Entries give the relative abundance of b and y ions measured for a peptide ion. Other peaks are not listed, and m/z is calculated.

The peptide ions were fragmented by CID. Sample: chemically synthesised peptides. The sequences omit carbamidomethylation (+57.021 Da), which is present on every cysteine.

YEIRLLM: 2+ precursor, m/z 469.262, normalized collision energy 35
788.466  81 (b6)
774.454  3 (y6)
675.382  19 (b5)
645.412  100 (y5)
562.298  10 (b4)
532.328  16 (y4)
406.197  13 (b3)
394.737  52 (b6²⁺)
387.731  3 (y6²⁺)
376.226  6 (y3)
293.113  52 (b2)
263.142  10 (y2)
150.058  19 (y1)

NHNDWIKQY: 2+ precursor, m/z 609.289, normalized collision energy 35
1036.496  1 (b8)
966.468  34 (y7)
908.437  75 (b7)
852.425  9 (y6)
780.342  100 (b6)
737.398  24 (y5)
667.258  22 (b5)
552.267  23 (y8²⁺)
551.319  14 (y4)
518.752  75 (b8²⁺)
483.738  3 (y7²⁺)
481.179  26 (b4)
454.722  4 (b7²⁺)
438.235  54 (y3)
426.716  3 (y6²⁺)
366.152  4 (b3)
310.140  30 (y2)
252.109  29 (b2)
182.081  2 (y1)

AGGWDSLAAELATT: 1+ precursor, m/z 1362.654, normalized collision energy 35
1291.616  6 (y13)
1243.595  79 (b13)
1234.595  1 (y12)
1177.573  2 (y11)
1142.548  100 (b12)
1071.510  65 (b11)
958.427  36 (b10)
876.467  3 (y9)
829.384  14 (b9)
789.435  2 (y8)
758.347  15 (b8)
687.310  7 (b7)
676.351  2 (y7)
605.314  2 (y6)
487.194  3 (b5)

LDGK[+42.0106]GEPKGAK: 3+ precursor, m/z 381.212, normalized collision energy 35
686.383  3 (y7)
642.309  2 (b6)
514.772  84 (y10²⁺)
500.319  3 (y5)
498.261  1 (b10²⁺)
457.259  100 (y9²⁺)
456.245  2 (b4)
428.748  3 (y8²⁺)
343.695  8 (y7²⁺)
250.663  13 (y5²⁺)
229.118  14 (b2)

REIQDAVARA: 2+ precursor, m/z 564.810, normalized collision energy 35
972.511  7 (y9)
883.463  10 (b8)
843.468  9 (y8)
812.426  19 (b7)
730.384  3 (y7)
713.358  10 (b6)
642.321  90 (b5)
602.326  6 (y6)
527.294  6 (b4)
520.286  40 (b9²⁺)
487.299  100 (y5)
416.262  11 (y4)
399.235  3 (b3)
357.182  1 (b6²⁺)
286.151  3 (b2)